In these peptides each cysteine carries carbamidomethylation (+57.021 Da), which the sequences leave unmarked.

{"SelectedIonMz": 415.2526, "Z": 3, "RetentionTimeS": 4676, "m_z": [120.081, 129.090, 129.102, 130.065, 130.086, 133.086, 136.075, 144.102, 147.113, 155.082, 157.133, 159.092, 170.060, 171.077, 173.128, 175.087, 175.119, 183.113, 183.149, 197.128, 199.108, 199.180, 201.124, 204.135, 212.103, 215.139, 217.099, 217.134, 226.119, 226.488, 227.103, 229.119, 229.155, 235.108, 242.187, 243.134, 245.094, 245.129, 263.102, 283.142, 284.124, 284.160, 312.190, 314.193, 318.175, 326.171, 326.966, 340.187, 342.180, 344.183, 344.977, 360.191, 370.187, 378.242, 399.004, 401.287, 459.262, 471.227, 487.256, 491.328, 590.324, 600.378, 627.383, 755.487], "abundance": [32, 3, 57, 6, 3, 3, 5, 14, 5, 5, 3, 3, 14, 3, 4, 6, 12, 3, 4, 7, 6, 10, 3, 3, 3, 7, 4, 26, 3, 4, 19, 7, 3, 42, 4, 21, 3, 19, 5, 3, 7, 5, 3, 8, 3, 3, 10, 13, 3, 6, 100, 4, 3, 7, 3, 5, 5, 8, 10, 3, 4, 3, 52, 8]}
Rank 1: DFLLKPELIR (0.99)
Modifications: none; Calculated monoisotopic mass: 1242.7336 Da; Precursor mass error: +1.9 ppm; Matched intensity: 27%; Bond coverage: 5 of 9; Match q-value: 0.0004
Fragment ions: 627.38 (y(5)) | 235.11 (a(2)) | 120.08 (immonium F) | 340.19 (int(PEL)) | 175.12 (y(1)) | 314.19 (y(5)++) | 378.24 (y(6)++) | 263.10 (b(2)) | 401.29 (y(3)) | 491.33 (y(8)++) | 245.09 (b(2)-H2O)

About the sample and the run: Sample species: Sporothrix sp. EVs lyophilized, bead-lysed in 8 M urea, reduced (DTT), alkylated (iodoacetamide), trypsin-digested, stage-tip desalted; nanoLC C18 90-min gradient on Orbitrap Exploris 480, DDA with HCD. Protease: trypsin. Instrument: Orbitrap Exploris 480; fragmentation: HCD.